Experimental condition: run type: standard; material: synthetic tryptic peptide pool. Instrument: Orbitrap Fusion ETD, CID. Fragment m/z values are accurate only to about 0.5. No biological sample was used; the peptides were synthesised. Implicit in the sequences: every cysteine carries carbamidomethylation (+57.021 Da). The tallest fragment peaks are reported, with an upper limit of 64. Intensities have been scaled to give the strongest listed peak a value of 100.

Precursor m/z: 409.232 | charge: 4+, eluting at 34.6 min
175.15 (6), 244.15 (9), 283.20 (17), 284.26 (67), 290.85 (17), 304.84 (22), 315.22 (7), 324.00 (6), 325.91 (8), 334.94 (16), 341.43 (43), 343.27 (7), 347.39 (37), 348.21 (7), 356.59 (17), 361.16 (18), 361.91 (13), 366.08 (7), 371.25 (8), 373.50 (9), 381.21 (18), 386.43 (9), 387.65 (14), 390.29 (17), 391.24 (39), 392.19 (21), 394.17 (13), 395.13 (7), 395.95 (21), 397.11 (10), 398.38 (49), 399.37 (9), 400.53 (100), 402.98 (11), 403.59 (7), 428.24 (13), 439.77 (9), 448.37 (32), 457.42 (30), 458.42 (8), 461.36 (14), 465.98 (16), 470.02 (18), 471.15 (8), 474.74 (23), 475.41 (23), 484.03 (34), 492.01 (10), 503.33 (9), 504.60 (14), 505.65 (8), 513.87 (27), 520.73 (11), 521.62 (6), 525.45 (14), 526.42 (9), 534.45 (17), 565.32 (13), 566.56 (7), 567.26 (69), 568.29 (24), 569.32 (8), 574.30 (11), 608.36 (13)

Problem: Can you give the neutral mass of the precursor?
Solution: With 1.00728 as the proton mass, (m/z − 1.00728) × 4 = 1632.899 Da.

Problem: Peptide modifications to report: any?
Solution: Modifications to report: none.

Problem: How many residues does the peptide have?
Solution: It contains 15 residues.

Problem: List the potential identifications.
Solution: PLHLFLSSATPVHSK [99%]

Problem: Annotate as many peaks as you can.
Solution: 284.26 y5^2+; 304.84 b5^2+; 371.25 y3; 448.37 b8^2+; 457.42 y9^2+; 461.36 b4; 484.03 b9^2+; 513.87 y10^2+; 534.45 b10^2+; 567.26 y5; 568.29 y5 M+1; 608.36 b5

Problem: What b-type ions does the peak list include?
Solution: b4, b5, b8, b9 and b10.

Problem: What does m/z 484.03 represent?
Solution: m/z 484.03, ion b9^2+, the first 9 residues (PLHLFLSSA), charge 2+.